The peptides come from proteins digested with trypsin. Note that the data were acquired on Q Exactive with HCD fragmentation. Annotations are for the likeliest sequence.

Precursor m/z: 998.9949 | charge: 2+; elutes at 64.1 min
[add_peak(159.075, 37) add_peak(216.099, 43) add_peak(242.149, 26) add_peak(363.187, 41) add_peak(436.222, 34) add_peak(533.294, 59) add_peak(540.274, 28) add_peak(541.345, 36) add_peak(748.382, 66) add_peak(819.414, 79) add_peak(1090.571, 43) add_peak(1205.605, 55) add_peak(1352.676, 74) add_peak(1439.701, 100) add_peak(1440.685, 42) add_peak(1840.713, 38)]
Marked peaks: y3+ +SEK (363.187); y5+ +GL (533.294); y7+ +SQ (748.382); y8+ +A (819.414); y11+ +SAL (1090.571); y12+ +D (1205.605); y13+ +F (1352.676); y14+ +S (1439.701); b2+ +GT (159.075); b6-H2O+ (540.274); int(SQ) (216.099); int(QL) (242.149)
Putative peptide: GTASQLSFDSALASQGLSEK (probable)
PTMs: none | Chemical formula: C84H137N23O33 | Monoisotopic mass: 1995.9749 Da | Precursor error: +0.2 ppm | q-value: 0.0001